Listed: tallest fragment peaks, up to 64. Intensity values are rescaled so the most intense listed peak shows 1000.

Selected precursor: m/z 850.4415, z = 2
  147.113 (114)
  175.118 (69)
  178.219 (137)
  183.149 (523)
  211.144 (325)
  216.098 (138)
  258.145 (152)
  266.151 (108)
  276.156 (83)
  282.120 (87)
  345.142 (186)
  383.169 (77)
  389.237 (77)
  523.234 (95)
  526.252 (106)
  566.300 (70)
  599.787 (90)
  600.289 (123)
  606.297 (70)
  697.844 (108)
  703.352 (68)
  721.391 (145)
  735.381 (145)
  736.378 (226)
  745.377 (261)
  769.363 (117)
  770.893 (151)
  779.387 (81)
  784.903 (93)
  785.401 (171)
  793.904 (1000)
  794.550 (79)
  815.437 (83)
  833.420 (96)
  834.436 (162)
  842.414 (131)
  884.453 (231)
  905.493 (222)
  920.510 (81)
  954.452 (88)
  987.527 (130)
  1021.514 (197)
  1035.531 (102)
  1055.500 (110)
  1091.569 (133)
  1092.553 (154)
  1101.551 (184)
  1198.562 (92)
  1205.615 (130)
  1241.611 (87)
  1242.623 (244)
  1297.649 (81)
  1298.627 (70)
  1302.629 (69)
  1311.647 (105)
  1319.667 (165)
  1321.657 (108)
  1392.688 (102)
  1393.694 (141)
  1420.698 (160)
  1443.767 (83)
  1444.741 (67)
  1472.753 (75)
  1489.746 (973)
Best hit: LPPATQAHYGGAFLT[+27.9949]K [90%]
Mods: formylation on T15
Molecular formula: C79H118N20O22
Share of listed intensity explained: 53%
Bond coverage: 11 of 15
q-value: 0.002
Protein match: Retinol dehydrogenase 5 (RDH5, Q92781)
Position in protein: 229-244
Organism: Homo sapiens
Order taken from the database: T5-Q6, G10-F13
Interpreted peaks:
147.113 y1
276.156 y2
389.237 y3
721.391 y7
884.453 y8
1021.514 y9
1092.553 y10
1321.657 y12
1392.688 y13
1489.746 y14
745.377 y14²⁺
793.904 y15²⁺
211.144 b2
1311.647 b13
258.145 y2-H2O
736.378 y14-H2O²⁺
784.903 y15-H2O²⁺
183.149 a2
266.151 internal PPA
606.297 internal PATQAH
785.401 y15-H2O²⁺+i
1393.694 y13+i

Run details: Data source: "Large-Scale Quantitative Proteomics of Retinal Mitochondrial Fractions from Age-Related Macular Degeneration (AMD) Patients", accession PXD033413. Sample from Homo sapiens. Sample conditions: material: retinal pigment epithelium, organelle-enriched fraction; clinical group: early AMD (Minnesota Grading System stage 2). The digestion used trypsin. Spectra were acquired on Orbitrap Fusion Lumos.